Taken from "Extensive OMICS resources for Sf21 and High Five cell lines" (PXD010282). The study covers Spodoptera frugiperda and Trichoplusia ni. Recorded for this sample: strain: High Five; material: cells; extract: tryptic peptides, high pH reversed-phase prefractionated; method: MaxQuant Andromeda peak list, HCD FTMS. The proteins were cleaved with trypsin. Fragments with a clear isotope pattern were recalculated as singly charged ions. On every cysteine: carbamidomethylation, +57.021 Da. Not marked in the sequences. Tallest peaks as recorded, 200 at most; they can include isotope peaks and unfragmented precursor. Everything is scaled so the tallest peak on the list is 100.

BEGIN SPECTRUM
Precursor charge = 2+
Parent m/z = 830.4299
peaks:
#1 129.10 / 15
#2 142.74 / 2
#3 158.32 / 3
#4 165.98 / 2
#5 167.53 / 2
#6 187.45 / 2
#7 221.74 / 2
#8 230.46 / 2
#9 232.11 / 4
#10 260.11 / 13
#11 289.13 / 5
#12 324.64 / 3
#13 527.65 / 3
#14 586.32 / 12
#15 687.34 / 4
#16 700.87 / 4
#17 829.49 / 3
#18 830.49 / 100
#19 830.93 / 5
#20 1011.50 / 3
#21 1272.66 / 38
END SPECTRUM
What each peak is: y5 at 586.32; y11 at 1272.66; y12^2 +K at 700.87; b2 +VC at 260.11; y1-18 at 129.10; y9-17 at 1011.50; a2 at 232.11; internal CK at 289.13; internal PFENAK at 687.34
Candidate: VCKPFENAKPNDIK
How sure: 60%
Lower-ranked matches: none in contention
Precursor neutral mass: 1658.845 Da